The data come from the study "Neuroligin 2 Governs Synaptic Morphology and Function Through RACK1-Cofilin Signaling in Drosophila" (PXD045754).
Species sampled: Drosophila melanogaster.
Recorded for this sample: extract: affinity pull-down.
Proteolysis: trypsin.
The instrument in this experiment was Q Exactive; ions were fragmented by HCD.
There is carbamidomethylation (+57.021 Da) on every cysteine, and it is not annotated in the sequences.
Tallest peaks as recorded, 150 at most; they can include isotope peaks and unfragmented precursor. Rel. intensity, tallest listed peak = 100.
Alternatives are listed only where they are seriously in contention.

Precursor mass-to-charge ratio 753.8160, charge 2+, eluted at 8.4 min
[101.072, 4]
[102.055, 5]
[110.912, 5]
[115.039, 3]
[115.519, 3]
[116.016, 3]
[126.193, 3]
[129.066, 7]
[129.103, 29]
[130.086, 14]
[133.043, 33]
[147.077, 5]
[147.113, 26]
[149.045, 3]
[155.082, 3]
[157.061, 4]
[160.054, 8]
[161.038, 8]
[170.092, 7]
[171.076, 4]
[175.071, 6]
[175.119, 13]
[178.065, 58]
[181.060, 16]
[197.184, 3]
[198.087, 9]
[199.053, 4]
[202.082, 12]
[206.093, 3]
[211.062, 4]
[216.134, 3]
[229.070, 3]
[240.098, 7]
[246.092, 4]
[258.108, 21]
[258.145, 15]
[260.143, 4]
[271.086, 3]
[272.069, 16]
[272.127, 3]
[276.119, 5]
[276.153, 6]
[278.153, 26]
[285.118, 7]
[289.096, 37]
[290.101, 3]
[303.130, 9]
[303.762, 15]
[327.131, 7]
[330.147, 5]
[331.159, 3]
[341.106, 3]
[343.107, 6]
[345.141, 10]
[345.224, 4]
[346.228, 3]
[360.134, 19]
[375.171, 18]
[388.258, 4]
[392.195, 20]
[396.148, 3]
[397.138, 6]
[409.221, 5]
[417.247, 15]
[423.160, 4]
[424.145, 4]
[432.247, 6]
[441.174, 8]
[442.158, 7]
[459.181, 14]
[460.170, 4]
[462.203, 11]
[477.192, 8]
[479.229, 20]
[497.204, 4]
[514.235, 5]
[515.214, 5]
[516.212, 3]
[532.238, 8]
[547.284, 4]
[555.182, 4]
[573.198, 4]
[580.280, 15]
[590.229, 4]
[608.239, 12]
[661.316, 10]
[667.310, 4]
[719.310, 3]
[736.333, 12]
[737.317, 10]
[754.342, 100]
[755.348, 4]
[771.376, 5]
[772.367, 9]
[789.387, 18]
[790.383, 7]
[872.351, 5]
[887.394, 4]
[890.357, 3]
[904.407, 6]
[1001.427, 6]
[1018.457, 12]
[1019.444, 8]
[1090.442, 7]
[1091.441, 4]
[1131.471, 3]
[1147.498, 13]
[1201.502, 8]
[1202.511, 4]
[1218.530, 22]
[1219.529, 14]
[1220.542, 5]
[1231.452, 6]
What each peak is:
147.113	y1
276.153	y2
547.284	y4
661.316	y5
789.387	y6
904.407	y7
1018.457	y8
1147.498	y9
1218.530	y10
289.096	b2
360.134	b3
1231.452	b10
129.103	y1-H2O
130.086	y1-NH3
258.145	y2-H2O
771.376	y6-H2O
772.367	y6-NH3
887.394	y7-NH3
1001.427	y8-NH3
1201.502	y10-NH3
271.086	b2-H2O
272.069	b2-NH3
343.107	b3-NH3
133.043	a1
514.235	int. DQNR
101.072	Imm-Q
102.055	Imm-E
290.101	b2 isotope
790.383	y6 isotope
1202.511	y10-NH3 isotope
1219.529	y10 isotope
1220.542	y10 2nd isotope
Matches:
1) CQAENDQNRDEK (prob. 99%)
Chemical formula: C56H91N21O26S
Precursor error: +0.6 ppm
Matched intensity: 34%
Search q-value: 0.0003
Organism: Drosophila melanogaster
Observed mass: 1505.617 Da